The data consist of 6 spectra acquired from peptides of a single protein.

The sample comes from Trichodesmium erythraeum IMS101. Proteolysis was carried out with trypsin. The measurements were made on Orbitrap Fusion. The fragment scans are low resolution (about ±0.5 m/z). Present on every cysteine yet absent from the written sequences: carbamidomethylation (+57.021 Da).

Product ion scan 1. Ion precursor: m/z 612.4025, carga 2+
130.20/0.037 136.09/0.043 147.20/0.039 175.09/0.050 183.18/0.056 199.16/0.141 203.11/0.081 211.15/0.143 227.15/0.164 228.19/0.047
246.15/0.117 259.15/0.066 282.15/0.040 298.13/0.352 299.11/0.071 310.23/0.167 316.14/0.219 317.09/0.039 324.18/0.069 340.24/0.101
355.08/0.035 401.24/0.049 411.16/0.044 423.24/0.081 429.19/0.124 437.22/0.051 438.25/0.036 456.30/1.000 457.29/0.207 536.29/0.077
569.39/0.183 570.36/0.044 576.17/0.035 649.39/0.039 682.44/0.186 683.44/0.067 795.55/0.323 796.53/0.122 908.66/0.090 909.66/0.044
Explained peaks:
147.20  y1
246.15  y2
456.30  y4
569.39  y5
682.44  y6
795.55  y7
908.66  y8
203.11  b2
316.14  b3
429.19  b4
130.20  y1-NH3
298.13  b3-H2O
411.16  b4-H2O
175.09  a2
401.24  a4
457.29  y4+i
570.36  y5+i
683.44  y6+i
796.53  y7+i
909.66  y8+i
Peptide call: DSLIILIPLVK
Certainty: 0.99
Alternatives: none

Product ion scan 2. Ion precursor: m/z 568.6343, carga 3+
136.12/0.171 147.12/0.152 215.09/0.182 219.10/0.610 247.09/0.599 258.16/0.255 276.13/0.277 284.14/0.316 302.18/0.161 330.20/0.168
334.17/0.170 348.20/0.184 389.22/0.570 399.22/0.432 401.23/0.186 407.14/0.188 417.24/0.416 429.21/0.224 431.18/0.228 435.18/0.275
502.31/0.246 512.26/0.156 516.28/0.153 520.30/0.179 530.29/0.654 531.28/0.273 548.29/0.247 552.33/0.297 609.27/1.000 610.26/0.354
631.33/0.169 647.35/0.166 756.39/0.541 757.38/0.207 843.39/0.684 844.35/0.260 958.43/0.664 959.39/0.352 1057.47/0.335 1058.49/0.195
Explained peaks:
147.12  y1
276.13  y2
389.22  y3
552.33  y4
609.27  y5
756.39  y6
843.39  y7
958.43  y8
1057.47  y9
247.09  b2
348.20  b3
435.18  b4
548.29  b5
647.35  b6
431.18  b8^2
258.16  y2-H2O
330.20  b3-H2O
417.24  b4-H2O
530.29  b5-H2O
219.10  a2
520.30  a5 or y9-H2O^2
136.12  immonium Y
531.28  b5-H2O+i
610.26  y5+i
757.38  y6+i
844.35  y7+i
959.39  y8+i
1058.49  y9+i
Peptide call: FVTSIVVDSFGYLEK
Certainty: 0.99
Alternatives: none

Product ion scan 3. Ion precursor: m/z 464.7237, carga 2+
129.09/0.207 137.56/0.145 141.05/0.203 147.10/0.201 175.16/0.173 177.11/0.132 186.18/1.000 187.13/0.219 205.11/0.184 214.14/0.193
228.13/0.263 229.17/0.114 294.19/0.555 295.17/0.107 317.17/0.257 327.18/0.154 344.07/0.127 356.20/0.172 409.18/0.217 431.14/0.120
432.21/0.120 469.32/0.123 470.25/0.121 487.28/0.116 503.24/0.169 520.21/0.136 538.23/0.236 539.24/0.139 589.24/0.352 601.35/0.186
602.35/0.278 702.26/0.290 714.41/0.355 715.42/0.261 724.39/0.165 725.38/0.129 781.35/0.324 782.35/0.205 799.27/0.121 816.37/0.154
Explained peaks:
147.10  y1
294.19  y2
409.18  y3
538.23  y4
724.39  y6
781.35  y7
205.11  b2
520.21  b5
129.09  y1-H2O
177.11  a2
Peptide call: FGSVEDFK
Certainty: 0.99
Alternatives: none

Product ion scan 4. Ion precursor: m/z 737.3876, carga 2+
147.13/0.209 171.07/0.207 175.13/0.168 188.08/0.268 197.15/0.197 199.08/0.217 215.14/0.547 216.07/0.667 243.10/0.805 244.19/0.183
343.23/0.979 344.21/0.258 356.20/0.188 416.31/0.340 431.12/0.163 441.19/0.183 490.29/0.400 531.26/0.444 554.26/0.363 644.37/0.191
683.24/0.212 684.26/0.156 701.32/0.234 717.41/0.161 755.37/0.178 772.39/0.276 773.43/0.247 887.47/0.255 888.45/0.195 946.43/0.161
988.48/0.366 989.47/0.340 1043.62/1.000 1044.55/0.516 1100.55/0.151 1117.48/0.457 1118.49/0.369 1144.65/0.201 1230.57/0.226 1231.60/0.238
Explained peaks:
147.13  y1
343.23  y3
490.29  y4
717.41  y6
946.43  y8
1043.62  y9
1144.65  y10
216.07  b2
431.12  b4
199.08  b2-NH3
188.08  a2
1044.55  y9+i
Peptide call: NTNTPTQNLFPVK
Certainty: 0.99
Alternatives: none

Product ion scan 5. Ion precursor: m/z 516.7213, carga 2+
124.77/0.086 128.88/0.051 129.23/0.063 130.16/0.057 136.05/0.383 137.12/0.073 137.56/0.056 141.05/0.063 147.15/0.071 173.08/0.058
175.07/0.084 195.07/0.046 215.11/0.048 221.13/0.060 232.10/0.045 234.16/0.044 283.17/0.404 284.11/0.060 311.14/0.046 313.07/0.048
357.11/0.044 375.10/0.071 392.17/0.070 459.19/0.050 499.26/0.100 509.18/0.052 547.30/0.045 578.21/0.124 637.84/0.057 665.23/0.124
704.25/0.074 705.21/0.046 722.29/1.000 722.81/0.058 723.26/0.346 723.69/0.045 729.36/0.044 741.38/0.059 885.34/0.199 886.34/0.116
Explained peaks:
175.07  y1
232.10  y2
392.17  y3
578.21  y4
665.23  y5
722.29  y6
885.34  y7
311.14  b2
215.11  y2-NH3
375.10  y3-NH3
704.25  y6-H2O
283.17  a2
136.05  immonium Y
886.34  y7+i
Peptide call: FYGSWCGR
Certainty: 0.99
Alternatives: none

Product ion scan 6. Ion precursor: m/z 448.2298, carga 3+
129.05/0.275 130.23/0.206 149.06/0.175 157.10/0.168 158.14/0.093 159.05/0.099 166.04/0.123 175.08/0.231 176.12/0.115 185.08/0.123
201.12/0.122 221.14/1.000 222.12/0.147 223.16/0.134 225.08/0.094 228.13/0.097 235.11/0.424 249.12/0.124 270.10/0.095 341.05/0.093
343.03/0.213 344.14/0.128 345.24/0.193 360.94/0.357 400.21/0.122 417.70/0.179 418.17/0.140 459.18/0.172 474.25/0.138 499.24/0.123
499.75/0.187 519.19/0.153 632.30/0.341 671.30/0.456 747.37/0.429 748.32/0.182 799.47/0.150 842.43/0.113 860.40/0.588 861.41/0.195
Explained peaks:
175.08  y1
345.24  y3
474.25  y4
632.30  y6
747.37  y7
860.40  y8
499.24  y9^2
249.12  b2
157.10  y1-H2O
228.13  y2-H2O
842.43  y8-H2O
221.14  a2
748.32  y7+i
861.41  y8+i
Peptide call: TFPHLDSAEVAR
Certainty: 0.99
Alternatives: none

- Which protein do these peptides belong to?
  Methyltransferase type 11 (Tery_1479, Q115Q6).